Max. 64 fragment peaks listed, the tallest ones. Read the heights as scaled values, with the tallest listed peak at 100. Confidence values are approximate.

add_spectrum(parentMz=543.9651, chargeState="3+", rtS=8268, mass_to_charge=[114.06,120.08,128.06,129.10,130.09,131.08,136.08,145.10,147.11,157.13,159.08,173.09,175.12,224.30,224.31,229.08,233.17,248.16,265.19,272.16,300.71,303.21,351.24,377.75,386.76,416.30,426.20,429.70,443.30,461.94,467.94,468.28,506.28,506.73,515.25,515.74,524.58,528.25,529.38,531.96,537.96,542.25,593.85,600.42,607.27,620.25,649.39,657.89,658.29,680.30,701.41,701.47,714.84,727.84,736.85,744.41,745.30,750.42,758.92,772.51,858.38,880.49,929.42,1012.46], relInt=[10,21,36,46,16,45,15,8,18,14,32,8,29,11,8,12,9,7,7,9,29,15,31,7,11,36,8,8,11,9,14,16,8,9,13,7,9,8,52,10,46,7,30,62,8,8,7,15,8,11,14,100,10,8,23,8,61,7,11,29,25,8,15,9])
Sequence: [Acetyl]-ADSKGEDLATAILKR
Estimated confidence: near certain
Chemical formula: C69H120N20O25
Calculated mass: 1628.8733 Da
Mass error: +0.1 ppm
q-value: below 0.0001
From protein: Transitional endoplasmic reticulum ATPase TER94 (TER94, Q7KN62)
Position in protein: 2-16
Taxon: Drosophila melanogaster
Peak annotations:
114.06 → b1
145.10 → internal AT-28
173.09 → internal AT
175.12 → y1
229.08 → b2
265.19 → y4^2
300.71 → y5^2
303.21 → y2
351.24 → y6^2
377.75 → y7-18^2
386.76 → y7^2
416.30 → y3
426.20 → b4-18
429.70 → b8^2
443.30 → y8^2
467.94 → y13^3
468.28 → y13^3 M+1
506.28 → y14^3
506.73 → b10-18^2
515.74 → b10^2
529.38 → y4
537.96 → p-18^3
542.25 → b11-18^2
593.85 → y11^2
600.42 → y5
657.89 → y12^2
701.41 → y13^2
701.47 → y6
745.30 → b7
758.92 → y14^2
772.51 → y7
858.38 → b8
929.42 → b9
1012.46 → b10-18

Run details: The sample under study is from Drosophila melanogaster. Conditions of this sample: strain: S2R+; material: cells; genotype: control knockdown (lacZ dsRNA). Protease used: trypsin. Which instrument and fragmentation? Q Exactive Plus and HCD.